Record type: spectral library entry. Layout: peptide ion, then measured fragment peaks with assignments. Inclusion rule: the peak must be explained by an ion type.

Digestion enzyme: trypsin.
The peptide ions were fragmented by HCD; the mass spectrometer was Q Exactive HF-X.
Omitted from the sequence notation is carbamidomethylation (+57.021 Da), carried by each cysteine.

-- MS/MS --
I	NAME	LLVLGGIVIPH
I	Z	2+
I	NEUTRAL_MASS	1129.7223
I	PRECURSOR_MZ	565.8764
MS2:
110.07/6 "H immonium"
156.08/13 "y1"
185.17/17 "LV-CO internal"
199.18/48 "a2"
213.16/11 "LV internal"
227.18/91 "b2"
228.14/4 "LGG internal"
235.12/22 "y2-H2O"
253.13/100 "y2"
270.19/3 "VLG internal"
326.25/32 "b3"
327.21/16 "VLGG internal"
341.22/5 "LGGI internal"
366.22/7 "y3"
383.27/3 "LVLG internal"
465.29/5 "y4"
553.38/9 "b6"
635.40/5 "y6"
692.42/26 "y7"
805.50/17 "y8"
904.57/9 "y9"
P(correct): 0.99

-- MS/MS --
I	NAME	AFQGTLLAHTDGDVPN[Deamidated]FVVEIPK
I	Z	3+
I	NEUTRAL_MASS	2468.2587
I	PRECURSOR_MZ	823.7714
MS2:
101.07/28 "Q immonium"
120.08/41 "F immonium"
129.10/10 "y1-H2O"
147.11/10 "y1"
191.12/51 "a2"
213.09/8 "PN[Deamidated] internal"
219.12/24 "b2"
226.16/8 "y2-H2O"
229.12/8 "VE internal"
244.17/56 "y2"
347.17/9 "b3"
357.26/10 "y3"
360.16/9 "PN[Deamidated]F internal"
459.23/8 "VPN[Deamidated]F internal"
522.30/100 "y9(2+)"
585.37/9 "y5"
684.44/9 "y6"
687.34/18 "PN[Deamidated]FVVE internal"
715.37/8 "y13(2+)"
831.51/11 "y7"
946.54/17 "y8"
1043.59/58 "y9"
1062.07/13 "y20(2+)"
1117.59/7 "y21-NH3(2+)"
1327.65/23 "b13"
1426.72/21 "b14"
P(correct): 0.98